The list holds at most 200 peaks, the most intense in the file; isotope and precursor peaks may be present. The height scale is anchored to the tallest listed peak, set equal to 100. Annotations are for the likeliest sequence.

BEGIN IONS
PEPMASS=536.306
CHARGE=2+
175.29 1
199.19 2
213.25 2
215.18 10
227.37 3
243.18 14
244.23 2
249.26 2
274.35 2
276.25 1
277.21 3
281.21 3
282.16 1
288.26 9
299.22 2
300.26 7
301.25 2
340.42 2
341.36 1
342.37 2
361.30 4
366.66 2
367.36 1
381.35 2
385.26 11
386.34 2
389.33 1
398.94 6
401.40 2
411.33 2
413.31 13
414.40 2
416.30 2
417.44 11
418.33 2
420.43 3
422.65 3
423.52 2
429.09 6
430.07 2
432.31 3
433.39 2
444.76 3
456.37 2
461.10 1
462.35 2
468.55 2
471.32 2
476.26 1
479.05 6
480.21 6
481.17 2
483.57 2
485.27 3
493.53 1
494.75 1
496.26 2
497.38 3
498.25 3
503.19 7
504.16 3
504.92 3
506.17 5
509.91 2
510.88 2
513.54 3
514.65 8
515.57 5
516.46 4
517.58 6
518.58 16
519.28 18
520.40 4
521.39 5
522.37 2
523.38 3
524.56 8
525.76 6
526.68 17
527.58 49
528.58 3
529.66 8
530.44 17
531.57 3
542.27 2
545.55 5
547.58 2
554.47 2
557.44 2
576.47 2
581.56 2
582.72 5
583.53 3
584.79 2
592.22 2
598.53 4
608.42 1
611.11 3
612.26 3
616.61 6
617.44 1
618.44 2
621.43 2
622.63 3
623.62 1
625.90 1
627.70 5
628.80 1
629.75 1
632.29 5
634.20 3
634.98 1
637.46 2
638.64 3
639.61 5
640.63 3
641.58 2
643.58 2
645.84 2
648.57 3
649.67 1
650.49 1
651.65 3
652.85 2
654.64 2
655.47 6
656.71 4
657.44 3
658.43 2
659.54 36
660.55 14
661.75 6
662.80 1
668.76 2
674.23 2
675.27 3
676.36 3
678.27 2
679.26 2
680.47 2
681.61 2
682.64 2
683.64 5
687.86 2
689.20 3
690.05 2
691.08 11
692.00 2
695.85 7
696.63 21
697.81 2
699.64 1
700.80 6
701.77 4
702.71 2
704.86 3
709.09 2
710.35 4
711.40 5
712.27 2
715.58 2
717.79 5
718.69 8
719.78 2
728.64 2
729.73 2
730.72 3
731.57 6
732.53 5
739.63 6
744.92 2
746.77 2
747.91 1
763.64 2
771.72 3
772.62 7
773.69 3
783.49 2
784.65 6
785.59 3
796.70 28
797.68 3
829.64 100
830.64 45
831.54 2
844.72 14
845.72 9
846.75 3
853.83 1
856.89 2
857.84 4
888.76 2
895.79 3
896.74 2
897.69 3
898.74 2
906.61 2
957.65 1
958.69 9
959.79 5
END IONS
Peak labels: a2 = 215.18, b2 = 243.18, y2 = 288.26, b3 = 300.26, b4 = 413.31, b4 M+1 = 414.40, y3 = 417.44, y3 M+1 = 418.33, precursor-H2O++ = 527.58, y4 = 530.44, y4 M+1 = 531.57, b6 = 655.47, y5 = 659.54, y5 M+1 = 660.55, y6 = 772.62, y6 M+1 = 773.69, y7 = 829.64, y7 M+1 = 830.64, b8 = 897.69, b8 M+1 = 898.74, y8 = 958.69, y8 M+1 = 959.79
Candidate: LEGLELELR
Confidence in the match: very high
PTMs: none | Formula: C47H82N12O16 | Calculated monoisotopic mass: 1070.5972 Da | Bonds covered: 8 of 8 | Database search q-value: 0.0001 | Order not shown by the fragments: none

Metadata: The sample derives from Selaginella moellendorffii. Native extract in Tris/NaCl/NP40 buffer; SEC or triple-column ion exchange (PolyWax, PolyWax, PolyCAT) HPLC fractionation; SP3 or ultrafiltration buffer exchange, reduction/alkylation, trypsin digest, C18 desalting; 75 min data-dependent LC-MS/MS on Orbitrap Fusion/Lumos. Sample conditions: run type: fraction series; material: green tissue; extract: native protein extract, size exclusion chromatography; fraction: SEC fraction 20. The digesting enzyme was trypsin. Spectrometer: Orbitrap Fusion Lumos. Fragments were measured at unit resolution, so match them within 0.5 m/z.